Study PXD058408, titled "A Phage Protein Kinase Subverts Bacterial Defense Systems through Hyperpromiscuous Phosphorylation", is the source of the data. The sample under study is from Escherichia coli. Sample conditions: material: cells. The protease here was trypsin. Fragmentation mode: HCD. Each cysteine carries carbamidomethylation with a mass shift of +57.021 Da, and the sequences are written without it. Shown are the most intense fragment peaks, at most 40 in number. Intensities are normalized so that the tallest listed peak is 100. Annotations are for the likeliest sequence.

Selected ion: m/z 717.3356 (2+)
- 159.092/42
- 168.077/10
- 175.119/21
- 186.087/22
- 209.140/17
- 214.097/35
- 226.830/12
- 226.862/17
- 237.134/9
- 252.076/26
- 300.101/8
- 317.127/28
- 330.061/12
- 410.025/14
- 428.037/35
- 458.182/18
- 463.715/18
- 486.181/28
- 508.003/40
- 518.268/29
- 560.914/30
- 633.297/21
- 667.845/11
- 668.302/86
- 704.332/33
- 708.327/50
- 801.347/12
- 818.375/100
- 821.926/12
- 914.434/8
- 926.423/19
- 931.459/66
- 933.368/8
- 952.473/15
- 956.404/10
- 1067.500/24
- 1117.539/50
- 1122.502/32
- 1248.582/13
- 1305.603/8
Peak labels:
  175.119 y1 +R
  518.268 y4 +QQS
  633.297 y5 +D
  704.332 y6 +A
  818.375 y7 +N
  931.459 y8 +L
  1117.539 y9 +W
  1248.582 y10 +M
  1305.603 y11 +G
  186.087 b2 +QG
  317.127 b3 +M
  801.347 y7-NH3
  914.434 y8-NH3
  168.077 b2-H2O
  300.101 b3-NH3
  486.181 b4-NH3
  708.327 p-H2O++
  159.092 immonium W
Top candidate: QGMWLNADQQSR
How sure: near certain, 99%
Mods: none
Chemical formula: C59H92N20O20S
Precursor error: +3.4 ppm
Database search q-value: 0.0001
Organism: Escherichia coli
Measured neutral mass: 1432.657 Da
Order taken from the database: Q9-S11